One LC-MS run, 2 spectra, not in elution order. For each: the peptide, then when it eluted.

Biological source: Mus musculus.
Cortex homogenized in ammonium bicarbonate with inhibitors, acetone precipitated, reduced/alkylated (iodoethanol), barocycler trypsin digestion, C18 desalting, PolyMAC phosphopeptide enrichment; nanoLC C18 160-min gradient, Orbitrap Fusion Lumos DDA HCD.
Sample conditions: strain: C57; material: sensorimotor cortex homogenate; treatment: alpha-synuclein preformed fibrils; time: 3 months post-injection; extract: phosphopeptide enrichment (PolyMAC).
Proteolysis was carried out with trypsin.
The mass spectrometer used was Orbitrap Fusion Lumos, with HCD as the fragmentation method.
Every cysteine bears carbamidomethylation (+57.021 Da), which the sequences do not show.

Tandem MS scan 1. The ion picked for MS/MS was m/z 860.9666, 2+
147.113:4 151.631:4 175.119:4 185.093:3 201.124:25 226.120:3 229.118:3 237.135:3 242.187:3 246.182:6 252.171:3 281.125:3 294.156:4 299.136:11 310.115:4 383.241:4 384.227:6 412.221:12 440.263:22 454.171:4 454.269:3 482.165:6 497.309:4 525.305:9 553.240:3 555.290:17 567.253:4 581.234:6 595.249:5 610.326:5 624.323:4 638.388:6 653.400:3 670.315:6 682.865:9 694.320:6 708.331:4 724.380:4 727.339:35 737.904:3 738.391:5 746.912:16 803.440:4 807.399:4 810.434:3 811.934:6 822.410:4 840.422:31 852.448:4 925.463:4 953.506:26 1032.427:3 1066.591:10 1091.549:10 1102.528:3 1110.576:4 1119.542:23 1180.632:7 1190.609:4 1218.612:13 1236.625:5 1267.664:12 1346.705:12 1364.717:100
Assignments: 147.113 (y1 +K), 246.182 (y2 +V), 383.241 (y3 +H), 440.263 (y4 +G), 555.290 (y5 +D), 670.315 (y6 +D), 727.339 (y7 +G), 840.422 (y8 +L), 953.506 (y9 +L), 1066.591 (y10 +L), 1180.632 (y11 +N), 1267.664 (y12 +S), 1364.717 (y13 +P), 682.865 (y13^2+), 746.912 (y14^2+ +K), 229.118 (b2 +DI), 454.269 (b4 +KP), 822.410 (y8-H2O), 1346.705 (y13-H2O), 737.904 (y14-H2O^2+), 201.124 (a2), 852.448 (precursor-NH3^2+), 185.093 (internal-PS), 237.135 (internal-HV), 242.187 (internal-IK), 281.125 (internal-PSN-H2O), 294.156 (internal-GHV), 299.136 (internal-PSN), 310.115 (internal-DGH), 412.221 (internal-PSNL), 525.305 (internal-PSNLL), 638.388 (internal-PSNLLL)
Match: DIKPSNLLLGDDGHVK, probability 99%
Eluted at 50.2 min

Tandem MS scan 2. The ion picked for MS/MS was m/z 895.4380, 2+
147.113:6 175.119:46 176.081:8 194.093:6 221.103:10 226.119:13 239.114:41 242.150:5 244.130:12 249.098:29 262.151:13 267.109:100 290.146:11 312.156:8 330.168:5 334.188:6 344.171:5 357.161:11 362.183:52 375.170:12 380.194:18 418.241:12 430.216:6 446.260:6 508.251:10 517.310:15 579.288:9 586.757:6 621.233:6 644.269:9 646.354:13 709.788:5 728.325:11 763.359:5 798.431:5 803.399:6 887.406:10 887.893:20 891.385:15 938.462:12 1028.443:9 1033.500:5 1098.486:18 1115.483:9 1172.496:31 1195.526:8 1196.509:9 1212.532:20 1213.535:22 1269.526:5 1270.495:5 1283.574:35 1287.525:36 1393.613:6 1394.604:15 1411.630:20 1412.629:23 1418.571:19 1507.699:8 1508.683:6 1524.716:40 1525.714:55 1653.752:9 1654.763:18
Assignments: 175.119 (y1 +R), 290.146 (y2 +D), 418.241 (y3 +K), 517.310 (y4 +V), 267.109 (b2 +HE), 380.194 (b3 +L), 508.251 (b4 +Q), 579.288 (b5 +A), 249.098 (b2-H2O), 362.183 (b3-H2O), 239.114 (a2)
Match: HELQANCYEKVKDR, probability 98%
Eluted at 19.2 min